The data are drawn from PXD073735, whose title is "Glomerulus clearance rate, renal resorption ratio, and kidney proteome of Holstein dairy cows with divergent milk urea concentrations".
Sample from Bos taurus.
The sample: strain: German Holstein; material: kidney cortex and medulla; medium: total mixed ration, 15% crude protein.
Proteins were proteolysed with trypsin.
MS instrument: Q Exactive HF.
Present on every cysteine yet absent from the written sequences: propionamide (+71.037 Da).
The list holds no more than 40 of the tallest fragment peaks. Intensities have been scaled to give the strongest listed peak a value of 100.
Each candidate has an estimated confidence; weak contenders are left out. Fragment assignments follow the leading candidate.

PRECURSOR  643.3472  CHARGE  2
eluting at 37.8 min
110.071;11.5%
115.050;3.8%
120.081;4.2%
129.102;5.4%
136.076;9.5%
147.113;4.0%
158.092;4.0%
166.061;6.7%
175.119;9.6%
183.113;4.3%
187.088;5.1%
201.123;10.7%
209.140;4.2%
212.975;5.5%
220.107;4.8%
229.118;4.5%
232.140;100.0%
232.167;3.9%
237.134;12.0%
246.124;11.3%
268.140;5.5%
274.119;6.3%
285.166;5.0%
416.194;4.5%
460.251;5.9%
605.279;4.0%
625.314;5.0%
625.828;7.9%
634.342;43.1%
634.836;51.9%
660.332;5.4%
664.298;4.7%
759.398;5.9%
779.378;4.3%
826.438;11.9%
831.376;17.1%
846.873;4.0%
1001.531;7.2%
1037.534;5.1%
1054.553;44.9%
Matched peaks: [(232.140, "y2"), (634.836, "p-17^2+"), (1054.553, "b9"), (634.342, "p-18^2+"), (826.438, "b7"), (201.123, "int(EV-28)"), (175.119, "y1"), (1001.531, "y9"), (759.398, "y7"), (460.251, "y4"), (268.140, "b2-17"), (660.332, "y6"), (1037.534, "b9-17"), (285.166, "b2"), (229.118, "int(EV)"), (158.092, "y1-17")]
Possible sequences:
* QRIEVAELDGR - confident, 99%
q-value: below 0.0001
Protein match: Low-density lipoprotein receptor-related protein 2 (LRP2, F1N6H1)